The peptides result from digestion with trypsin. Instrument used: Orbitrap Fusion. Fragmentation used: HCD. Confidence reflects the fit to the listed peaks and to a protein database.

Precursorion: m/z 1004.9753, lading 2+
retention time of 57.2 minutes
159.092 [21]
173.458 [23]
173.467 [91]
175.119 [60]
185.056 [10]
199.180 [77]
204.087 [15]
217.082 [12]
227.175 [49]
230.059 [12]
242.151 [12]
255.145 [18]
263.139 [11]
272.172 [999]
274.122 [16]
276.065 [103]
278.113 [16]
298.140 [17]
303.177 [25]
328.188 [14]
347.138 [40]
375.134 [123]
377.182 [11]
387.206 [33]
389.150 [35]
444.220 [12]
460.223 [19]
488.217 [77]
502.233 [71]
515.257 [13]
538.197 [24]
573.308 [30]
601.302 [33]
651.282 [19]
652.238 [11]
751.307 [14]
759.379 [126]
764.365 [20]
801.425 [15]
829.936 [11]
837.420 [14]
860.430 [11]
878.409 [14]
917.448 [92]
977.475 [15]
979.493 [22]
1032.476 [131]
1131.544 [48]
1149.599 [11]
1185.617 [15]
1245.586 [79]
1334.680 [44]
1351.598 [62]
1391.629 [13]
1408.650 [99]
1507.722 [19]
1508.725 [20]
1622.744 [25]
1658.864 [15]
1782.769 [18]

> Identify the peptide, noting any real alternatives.
LIC[Carbamidomethyl]DVYNVDGTPFAGDPR [0.99]

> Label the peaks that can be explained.
y1 175.12, y2 272.17, y4 444.22, y5 515.26, y7 759.38, y8 860.43, y9 917.45, y10 1032.48, y11 1131.54, y12 1245.59, y13 1408.65, y14 1507.72, y16 1782.77, b2 227.18, b3 387.21, b4 502.23, b5 601.30, b6 764.37, b7 878.41, b8 977.48, b15 1622.74, y2-NH3 255.15, y13-NH3 1391.63, a2 199.18, a5 573.31, int VY 263.14, int IC[Carbamidomethyl] 274.12, int C[Carbamidomethyl]D 276.07, int YN 278.11, int C[Carbamidomethyl]DV 375.13, int VYN 377.18, int IC[Carbamidomethyl]D 389.15, int IC[Carbamidomethyl]DV 488.22, int C[Carbamidomethyl]DVY 538.20, y14 iso1 1508.73

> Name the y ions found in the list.
y1, y2, y4, y5, y7, y8, y9, y10, y11, y12, y13, y14 and y16.